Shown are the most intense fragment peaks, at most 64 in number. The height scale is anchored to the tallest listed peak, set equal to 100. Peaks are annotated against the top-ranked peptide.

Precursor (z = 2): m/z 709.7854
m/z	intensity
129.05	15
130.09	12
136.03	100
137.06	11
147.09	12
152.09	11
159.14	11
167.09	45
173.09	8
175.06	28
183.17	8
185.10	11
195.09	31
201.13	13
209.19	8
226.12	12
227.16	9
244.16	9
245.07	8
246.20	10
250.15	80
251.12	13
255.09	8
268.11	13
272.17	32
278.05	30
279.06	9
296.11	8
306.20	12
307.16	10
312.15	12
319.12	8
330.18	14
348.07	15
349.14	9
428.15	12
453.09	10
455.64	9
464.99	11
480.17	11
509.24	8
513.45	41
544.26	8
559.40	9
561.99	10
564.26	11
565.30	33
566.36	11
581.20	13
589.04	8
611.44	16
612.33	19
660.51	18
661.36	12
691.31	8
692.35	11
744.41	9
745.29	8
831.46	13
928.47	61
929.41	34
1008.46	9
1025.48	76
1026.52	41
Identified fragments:
136.03  imm(Y)
175.06  y1
296.11  b3-98
306.20  y2
464.99  y8^2
480.17  y4
513.45  y9^2
561.99  y10^2
564.26  y5-17
581.20  y5
744.41  y6
831.46  y7
928.47  y8
929.41  y8 13C
1008.46  b9-18 or y9-17
1025.48  y9
1026.52  y9 13C
Ranking:
1. ES[+79.9663]PPPSYTSSMR (99%)
Modified residues: phosphorylation on S2 | Precursor mass error: -1.6 ppm | Matched intensity: 41% | Bonds covered: 9 of 11 | Protein match: Protein tweety homolog 3 (Ttyh3, Q6P5F7) | Residues: 495-506 | Species: Mus musculus

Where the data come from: Source organism: Mus musculus. What were the spectra measured on? Orbitrap Fusion Lumos. Fragment m/z values are accurate only to about 0.5.